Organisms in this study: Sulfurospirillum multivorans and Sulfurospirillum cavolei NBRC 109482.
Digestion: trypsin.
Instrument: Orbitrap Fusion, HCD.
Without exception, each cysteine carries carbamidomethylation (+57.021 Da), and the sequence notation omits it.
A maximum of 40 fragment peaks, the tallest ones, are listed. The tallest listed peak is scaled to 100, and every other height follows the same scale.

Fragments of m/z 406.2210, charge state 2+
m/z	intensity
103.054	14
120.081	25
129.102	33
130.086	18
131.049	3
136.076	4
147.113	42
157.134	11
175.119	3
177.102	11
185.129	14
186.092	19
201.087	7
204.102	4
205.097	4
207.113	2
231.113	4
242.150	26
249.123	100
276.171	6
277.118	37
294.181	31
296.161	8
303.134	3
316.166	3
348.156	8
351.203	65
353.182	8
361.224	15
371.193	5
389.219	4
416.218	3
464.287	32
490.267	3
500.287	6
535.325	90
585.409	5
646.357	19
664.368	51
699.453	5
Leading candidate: FEALGFK
Reliability: firm
Mods: none; Calculated monoisotopic mass: 810.4276 Da; Mass error: -0.2 ppm; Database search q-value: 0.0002; Species: Sulfurospirillum multivorans
Annotation: 249.123 -> a2, 535.325 -> y5, 351.203 -> y3, 664.368 -> y6, 147.113 -> y1, 277.118 -> b2, 129.102 -> y1-H2O, 464.287 -> y4, 294.181 -> y2, 242.150 -> internal-ALG, 120.081 -> imm. F, 646.357 -> y6-H2O, 130.086 -> y1-NH3, 185.129 -> internal-AL, 177.102 -> internal-GF-CO, 157.134 -> internal-AL-CO, 348.156 -> b3, 201.087 -> internal-EA, 276.171 -> y2-H2O, 371.193 -> internal-EALG, 205.097 -> internal-GF, 389.219 -> internal-ALGF